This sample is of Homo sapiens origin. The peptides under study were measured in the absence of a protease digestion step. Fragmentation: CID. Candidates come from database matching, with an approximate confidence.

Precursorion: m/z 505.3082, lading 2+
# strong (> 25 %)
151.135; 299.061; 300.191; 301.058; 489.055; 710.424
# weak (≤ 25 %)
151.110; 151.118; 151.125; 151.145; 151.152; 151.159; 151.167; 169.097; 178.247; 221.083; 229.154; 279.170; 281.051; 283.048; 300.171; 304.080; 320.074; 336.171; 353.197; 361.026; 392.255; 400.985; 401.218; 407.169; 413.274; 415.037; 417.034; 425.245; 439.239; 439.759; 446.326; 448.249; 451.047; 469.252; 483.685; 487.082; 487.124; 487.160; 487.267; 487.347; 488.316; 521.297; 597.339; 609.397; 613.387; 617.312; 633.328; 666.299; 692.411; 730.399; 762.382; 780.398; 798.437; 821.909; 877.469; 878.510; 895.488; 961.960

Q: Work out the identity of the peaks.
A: 300.171 [b2+], 300.191 [y3+], 401.218 [b3+], 413.274 [y4+], 597.339 [b5+], 609.397 [y6+], 692.411 [b6-H2O+], 710.424 [b6+], 878.510 [b8+]

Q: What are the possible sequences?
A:
  WLTPVIPAL [near certain, 99%]